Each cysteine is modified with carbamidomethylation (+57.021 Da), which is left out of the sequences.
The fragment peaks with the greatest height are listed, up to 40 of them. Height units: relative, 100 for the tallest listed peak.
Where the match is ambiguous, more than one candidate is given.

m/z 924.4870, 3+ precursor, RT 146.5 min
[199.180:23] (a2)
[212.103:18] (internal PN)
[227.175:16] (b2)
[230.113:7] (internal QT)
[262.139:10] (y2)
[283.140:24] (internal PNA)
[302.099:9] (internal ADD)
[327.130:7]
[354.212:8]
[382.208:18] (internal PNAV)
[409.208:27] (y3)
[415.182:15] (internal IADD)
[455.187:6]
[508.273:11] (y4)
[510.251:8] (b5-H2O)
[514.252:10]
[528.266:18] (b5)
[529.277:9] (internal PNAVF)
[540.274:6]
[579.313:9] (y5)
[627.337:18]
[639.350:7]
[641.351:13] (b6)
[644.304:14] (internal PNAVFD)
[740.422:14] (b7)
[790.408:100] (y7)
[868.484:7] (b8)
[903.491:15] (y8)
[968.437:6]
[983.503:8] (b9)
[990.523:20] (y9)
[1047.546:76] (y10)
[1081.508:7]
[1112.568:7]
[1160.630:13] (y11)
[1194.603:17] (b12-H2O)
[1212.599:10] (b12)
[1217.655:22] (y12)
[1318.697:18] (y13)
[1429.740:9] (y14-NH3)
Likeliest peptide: LIADDLVQDGATIQTGIGSLPNAVFDK 0.99
Modified residues: none
Elemental formula: C122H199N31O42
Calculated monoisotopic mass: 2770.4389 Da
Mass error: +0.1 ppm
Matched intensity: 88%
Order not fixed by the main ion series: A3-D5, G10-T12, I13-Q14, P21-N22, D26-K27

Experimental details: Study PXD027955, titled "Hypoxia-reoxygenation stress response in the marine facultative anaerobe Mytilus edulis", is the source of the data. Sample: Mytilus edulis. Experimental condition: material: digestive gland mitochondria; extract: phosphoprotein enrichment; treatment: normoxic control. Digestion was done with trypsin. Measurements were performed with Q Exactive as the instrument.